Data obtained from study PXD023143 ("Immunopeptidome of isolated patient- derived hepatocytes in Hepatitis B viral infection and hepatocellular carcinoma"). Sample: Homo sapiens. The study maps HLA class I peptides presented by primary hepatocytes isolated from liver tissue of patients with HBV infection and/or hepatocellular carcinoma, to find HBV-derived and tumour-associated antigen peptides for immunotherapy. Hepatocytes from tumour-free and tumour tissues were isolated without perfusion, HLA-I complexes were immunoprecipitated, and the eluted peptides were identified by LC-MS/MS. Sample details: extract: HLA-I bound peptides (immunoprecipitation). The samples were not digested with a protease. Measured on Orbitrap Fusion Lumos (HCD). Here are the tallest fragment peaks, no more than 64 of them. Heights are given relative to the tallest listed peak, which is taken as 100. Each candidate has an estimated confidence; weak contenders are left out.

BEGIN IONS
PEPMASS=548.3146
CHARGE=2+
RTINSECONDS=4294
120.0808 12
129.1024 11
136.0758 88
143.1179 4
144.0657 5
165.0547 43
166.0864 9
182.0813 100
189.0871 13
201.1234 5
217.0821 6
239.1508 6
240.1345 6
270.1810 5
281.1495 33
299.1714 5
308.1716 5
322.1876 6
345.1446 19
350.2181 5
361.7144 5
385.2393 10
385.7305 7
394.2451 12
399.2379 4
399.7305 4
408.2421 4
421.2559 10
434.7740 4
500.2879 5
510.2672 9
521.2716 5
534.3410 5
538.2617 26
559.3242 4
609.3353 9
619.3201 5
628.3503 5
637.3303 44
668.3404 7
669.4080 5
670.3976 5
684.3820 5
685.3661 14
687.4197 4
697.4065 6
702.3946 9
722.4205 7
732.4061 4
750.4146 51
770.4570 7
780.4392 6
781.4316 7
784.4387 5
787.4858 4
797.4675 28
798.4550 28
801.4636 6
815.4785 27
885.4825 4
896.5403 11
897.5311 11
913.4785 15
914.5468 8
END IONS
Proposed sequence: QKFLQGLVY
Match confidence: 0.90
Mods: none | Elemental formula: C53H82N12O13 | Calculated mass: 1094.6124 Da | Share of listed intensity explained: 49% | Bonds covered: 3 of 8 | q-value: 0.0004 | Protein: ER membrane protein complex subunit 4 (EMC4, Q5J8M3) | Residues: 128-136 | Precursor neutral mass: 1094.615 Da
Peak labels:
- 120.0808: F immonium
- 136.0758: Y immonium
- 182.0813: y1
- 239.1508: b2-18
- 240.1345: b2-17
- 270.1810: GLV internal
- 281.1495: y2
- 299.1714: LQG internal
- 399.2379: b7-18^2+
- 399.7305: b7-17^2+
- 408.2421: b7^2+
- 500.2879: b4-17
- 628.3503: b5-17
- 684.3820: b6-18
- 685.3661: b6-17
- 702.3946: b6
- 787.4858: a7
- 797.4675: b7-18
- 798.4550: b7-17
- 815.4785: b7
- 896.5403: b8-18
- 914.5468: b8